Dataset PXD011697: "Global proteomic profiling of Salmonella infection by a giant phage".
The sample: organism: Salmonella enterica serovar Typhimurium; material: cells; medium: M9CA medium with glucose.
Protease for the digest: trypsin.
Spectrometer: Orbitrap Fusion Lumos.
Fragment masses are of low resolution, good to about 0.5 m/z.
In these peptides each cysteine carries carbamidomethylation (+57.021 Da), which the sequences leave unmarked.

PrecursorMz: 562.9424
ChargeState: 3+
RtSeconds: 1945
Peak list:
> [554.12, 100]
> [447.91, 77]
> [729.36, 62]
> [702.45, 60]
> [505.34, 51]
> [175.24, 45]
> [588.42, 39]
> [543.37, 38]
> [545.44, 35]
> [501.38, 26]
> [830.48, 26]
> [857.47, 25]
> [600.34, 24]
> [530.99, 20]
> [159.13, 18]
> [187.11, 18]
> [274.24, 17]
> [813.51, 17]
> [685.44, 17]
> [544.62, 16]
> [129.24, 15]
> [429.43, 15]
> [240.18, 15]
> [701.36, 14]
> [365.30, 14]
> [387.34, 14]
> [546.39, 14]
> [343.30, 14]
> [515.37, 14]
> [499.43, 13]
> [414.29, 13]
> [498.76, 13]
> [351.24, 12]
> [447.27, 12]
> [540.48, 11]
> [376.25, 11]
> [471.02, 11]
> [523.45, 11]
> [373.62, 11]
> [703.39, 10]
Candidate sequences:
1) ADRAEGEQQNSNLVR, confident, 99%
PTMs: none; Elemental formula: C66H111N25O27; Calculated monoisotopic mass: 1685.8081 Da; Precursor error: -1.6 ppm; Intensity explained: 52%; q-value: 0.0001; Order taken from the database: A1-D2
Fragment matches:
* 159.13 = a2
* 175.24 = y1
* 187.11 = b2
* 274.24 = y2
* 343.30 = b3
* 365.30 = b7 2+
* 387.34 = y3
* 414.29 = b4
* 429.43 = b8 2+
* 501.38 = y4
* 543.37 = b5
* 588.42 = y5
* 600.34 = b6
* 685.44 = y6-NH3
* 702.45 = y6
* 703.39 = y6 isotope
* 729.36 = b7
* 813.51 = y7-NH3
* 830.48 = y7
* 857.47 = b8